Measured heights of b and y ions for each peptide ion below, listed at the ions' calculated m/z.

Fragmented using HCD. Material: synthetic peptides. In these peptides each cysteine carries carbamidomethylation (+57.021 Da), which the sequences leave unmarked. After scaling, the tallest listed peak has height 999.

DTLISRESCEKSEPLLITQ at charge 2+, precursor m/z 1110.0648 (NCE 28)
[147.076,116] y1
[217.082,34] b2
[248.124,186] y2
[330.166,79] b3
[361.208,55] y3
[443.250,57] b4
[474.292,54] y4
[684.429,328] y6
[686.383,61] b6
[768.354,117] b13²⁺
[813.472,34] y7
[815.426,65] b7
[816.880,69] b14²⁺
[873.422,283] b15²⁺
[902.458,72] b8
[929.964,825] b16²⁺
[986.506,999] b17²⁺
[1037.030,345] b18²⁺
[1052.551,237] y18²⁺
[1062.488,63] b9
[1191.531,184] b10
[1319.626,91] b11
[1406.658,39] b12
[1535.701,96] b13

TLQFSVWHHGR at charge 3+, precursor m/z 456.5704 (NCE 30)
[175.119,99] y1
[215.139,265] b2
[232.140,199] y2
[253.633,142] y4²⁺
[343.198,40] b3
[346.672,306] y5²⁺
[369.199,487] y3
[396.207,139] y6²⁺
[439.723,317] y7²⁺
[506.258,527] y4
[513.257,522] y8²⁺
[568.785,999] b9²⁺
[577.286,214] y9²⁺
[633.828,52] y10²⁺
[692.338,559] y5
[791.406,110] y6
[878.438,343] y7
[1025.506,70] y8

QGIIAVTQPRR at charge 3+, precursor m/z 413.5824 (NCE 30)
[175.119,148] y1
[186.087,33] b2
[214.640,36] y3²⁺
[299.171,41] b3
[329.193,72] y5²⁺
[378.727,276] y6²⁺
[414.246,999] y7²⁺
[428.273,65] y3
[470.788,597] y8²⁺
[527.330,165] y9²⁺
[555.841,151] y10²⁺
[556.331,114] y4
[657.379,56] y5
[756.448,20] y6
[811.467,11] b8
[827.485,16] y7

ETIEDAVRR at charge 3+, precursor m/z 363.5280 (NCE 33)
[166.114,14] y2²⁺
[175.119,999] y1
[215.648,15] y3²⁺
[251.166,506] y4²⁺
[308.680,229] y5²⁺
[331.220,13] y2
[373.201,652] y6²⁺
[429.743,334] y7²⁺
[501.326,21] y4
[616.353,30] y5
[745.395,28] y6